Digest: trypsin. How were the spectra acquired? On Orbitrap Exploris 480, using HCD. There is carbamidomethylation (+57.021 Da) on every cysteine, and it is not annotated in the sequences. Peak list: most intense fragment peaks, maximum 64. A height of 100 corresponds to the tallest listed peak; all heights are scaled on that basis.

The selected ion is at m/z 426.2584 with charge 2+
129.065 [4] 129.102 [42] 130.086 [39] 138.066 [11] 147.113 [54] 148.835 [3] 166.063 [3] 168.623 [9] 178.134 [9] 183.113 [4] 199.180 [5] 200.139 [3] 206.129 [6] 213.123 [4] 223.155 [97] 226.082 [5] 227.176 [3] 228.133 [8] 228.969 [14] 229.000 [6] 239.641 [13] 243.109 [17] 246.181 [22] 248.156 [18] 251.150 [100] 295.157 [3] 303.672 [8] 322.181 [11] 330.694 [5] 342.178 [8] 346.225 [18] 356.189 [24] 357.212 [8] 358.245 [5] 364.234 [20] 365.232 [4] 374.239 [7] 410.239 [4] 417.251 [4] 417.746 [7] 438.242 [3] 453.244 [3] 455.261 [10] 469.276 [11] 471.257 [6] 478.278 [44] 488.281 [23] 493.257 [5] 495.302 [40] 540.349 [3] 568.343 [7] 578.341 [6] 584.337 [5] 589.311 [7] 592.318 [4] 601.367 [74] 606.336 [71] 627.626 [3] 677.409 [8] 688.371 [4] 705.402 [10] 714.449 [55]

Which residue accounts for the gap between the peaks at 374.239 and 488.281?
The gap amounts to 114.042; the matching residue is asparagine (N) at residue mass 114.043.

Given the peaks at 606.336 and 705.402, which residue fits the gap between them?
With a residue mass of 99.068, valine (V) matches the gap of 99.066.

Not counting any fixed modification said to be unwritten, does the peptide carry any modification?
No modification to report.

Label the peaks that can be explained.
147.113 is y1 +K, 246.181 is y2 +V, 374.239 is y3 +Q, 488.281 is y4 +N, 601.367 is y5 +I, 714.449 is y6 +L, 251.150 is b2 +HL, 364.234 is b3 +I, 478.278 is b4 +N, 239.641 is b4++, 606.336 is b5 +Q, 303.672 is b5++, 705.402 is b6 +V, 129.102 is y1-H2O, 130.086 is y1-NH3, 357.212 is y3-NH3, 471.257 is y4-NH3, 584.337 is y5-NH3, 346.225 is b3-H2O, 589.311 is b5-NH3, 295.157 is b5-NH3++, 688.371 is b6-NH3, 223.155 is a2, 578.341 is a5, 677.409 is a6, 417.251 is p-H2O++, 417.746 is p-NH3++, 199.180 is internal-LI-CO, 200.139 is internal-IN-CO, 227.176 is internal-LI, 228.133 is internal-IN, 243.109 is internal-NQ, 342.178 is internal-NQV, 455.261 is internal-INQV, 469.276 is internal-LINQ

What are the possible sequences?
HLINQVK (confidence 99%)

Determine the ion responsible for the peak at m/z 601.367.
That's y5 at m/z 601.367, in other words the last 5 residues (INQVK), charge 1+.

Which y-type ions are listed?
y1, y2, y3, y4, y5 and y6.